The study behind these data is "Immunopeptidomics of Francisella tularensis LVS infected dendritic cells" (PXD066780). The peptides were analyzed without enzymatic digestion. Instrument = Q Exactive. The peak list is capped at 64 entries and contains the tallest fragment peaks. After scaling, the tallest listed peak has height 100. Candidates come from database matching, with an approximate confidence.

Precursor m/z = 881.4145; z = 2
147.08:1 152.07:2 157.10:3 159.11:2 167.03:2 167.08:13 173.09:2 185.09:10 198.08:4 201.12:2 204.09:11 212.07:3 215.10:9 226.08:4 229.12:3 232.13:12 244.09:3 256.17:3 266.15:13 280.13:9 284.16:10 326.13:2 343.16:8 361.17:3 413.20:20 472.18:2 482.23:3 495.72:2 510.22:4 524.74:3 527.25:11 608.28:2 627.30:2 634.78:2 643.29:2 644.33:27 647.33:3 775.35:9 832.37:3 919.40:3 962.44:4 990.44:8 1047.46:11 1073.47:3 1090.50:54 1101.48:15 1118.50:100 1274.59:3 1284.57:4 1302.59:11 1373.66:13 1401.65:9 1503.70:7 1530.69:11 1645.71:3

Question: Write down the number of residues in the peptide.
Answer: 17 residues in total.

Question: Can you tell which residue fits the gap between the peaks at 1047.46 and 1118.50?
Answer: The observed gap, 71.04, agrees with the residue mass of alanine (A), 71.04.

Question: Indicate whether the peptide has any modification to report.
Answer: No, none to report.

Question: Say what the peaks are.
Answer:
  232.13 y2+ +NV
  361.17 y3+ +E
  644.33 y6+ +PSV
  472.18 b4+
  775.35 b6+ +FR
  832.37 b7+ +G
  919.40 b8+ +S
  990.44 b9+ +A
  495.72 b9++
  1047.46 b10+ +G
  1118.50 b11+ +A
  608.28 b12++ +P
  1302.59 b13+ +S
  1401.65 b14+ +V
  1530.69 b15+ +E
  215.10 y2-NH3+
  343.16 y3-H2O+
  627.30 y6-NH3+
  212.07 b2-NH3+
  1101.48 b11-NH3+
  1284.57 b13-H2O+
  962.44 a9+
  1090.50 a11+
  1274.59 a13+
  1373.66 a14+
  157.10 internal-PS-CO
  167.08 internal-PS-H2O
  185.09 internal-PS
  201.12 internal-VE-CO
  229.12 internal-VE
  244.09 internal-QD
  266.15 internal-PSV-H2O
  284.16 internal-PSV
  413.20 internal-PSVE
  527.25 internal-PSVEN

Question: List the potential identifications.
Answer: NNQDFRGSAGAPSVENV (0.99)

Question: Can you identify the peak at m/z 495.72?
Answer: The ion at m/z 495.72 is b9++, corresponding to the first 9 residues (NNQDFRGSA), charge 2+.

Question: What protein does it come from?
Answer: Protein phosphatase 1A (Ppm1a, P49443, Mus musculus), residues 81 to 97.

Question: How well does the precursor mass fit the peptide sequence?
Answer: The calculated m/z equals 881.4112; accordingly, the error equals +3.8 ppm.

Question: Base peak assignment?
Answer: m/z: 1118.50 | Ion: b11+ | Description: the first 11 residues (NNQDFRGSAGA), charge 1+